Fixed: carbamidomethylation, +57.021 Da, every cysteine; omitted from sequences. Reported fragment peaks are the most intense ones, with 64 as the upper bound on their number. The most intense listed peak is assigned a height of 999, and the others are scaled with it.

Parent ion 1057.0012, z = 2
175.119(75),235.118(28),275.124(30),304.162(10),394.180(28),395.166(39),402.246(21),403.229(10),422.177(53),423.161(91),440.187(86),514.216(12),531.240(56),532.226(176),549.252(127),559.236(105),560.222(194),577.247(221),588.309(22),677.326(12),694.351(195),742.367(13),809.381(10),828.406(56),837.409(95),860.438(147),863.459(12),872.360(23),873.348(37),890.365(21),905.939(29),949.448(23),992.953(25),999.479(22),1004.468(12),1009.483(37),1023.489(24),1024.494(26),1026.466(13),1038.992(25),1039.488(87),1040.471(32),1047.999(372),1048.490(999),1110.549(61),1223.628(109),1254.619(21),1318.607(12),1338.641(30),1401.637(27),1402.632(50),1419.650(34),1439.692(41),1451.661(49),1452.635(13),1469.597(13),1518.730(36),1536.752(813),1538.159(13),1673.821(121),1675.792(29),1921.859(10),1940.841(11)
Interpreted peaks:
1048.490,precursor-NH3²⁺
1536.752,y13
1047.999,precursor-H2O²⁺
577.247,b5
694.351,y5
560.222,b5-NH3
549.252,a5
1673.821,y14
1223.628,y10
559.236,b5-H2O
837.409,y14²⁺
423.161,b4-NH3
440.187,b4
175.119,y1
1110.549,y9
828.406,y14-H2O²⁺
422.177,b4-H2O
1402.632,b13-NH3
1439.692,y12
1009.483,y8
873.348,b8-NH3
1518.730,y13-H2O
1419.650,b13
1338.641,y11
275.124,HH internal
905.939,y15²⁺
235.118,HP internal
1401.637,b13-H2O
992.953,y17²⁺
949.448,y16²⁺
872.360,b8-H2O
890.365,b8
677.326,y5-NH3
1921.859,b17-NH3
809.381,y6
403.229,y3
304.162,y2
Best hit: QSSHHPTDITSLDQYVER
Confidence in the match: 99%
Runners-up: n/a
PTMs: none
Formula: C89H137N27O33
Calculated mass: 2111.9872 Da
Mass error: +0.3 ppm
Bonds covered: 15 of 17
Protein: Endoplasmin (HSP90B1, P14625)
Species: Homo sapiens
Measured neutral mass: 2111.988 Da
Order not fixed by the main ion series: S11-L12, Q14-Y15

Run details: Material from Homo sapiens was analysed. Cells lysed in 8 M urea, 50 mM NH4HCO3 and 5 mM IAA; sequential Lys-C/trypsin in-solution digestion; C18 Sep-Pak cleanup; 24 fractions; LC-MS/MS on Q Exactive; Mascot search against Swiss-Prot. Recorded for this sample: run type: fraction series; strain: Hep3B; material: cells; health: hepatocellular carcinoma; method: Q Exactive, data-dependent LC-MS/MS; fraction: fraction 1. Fragment ions were generated by HCD.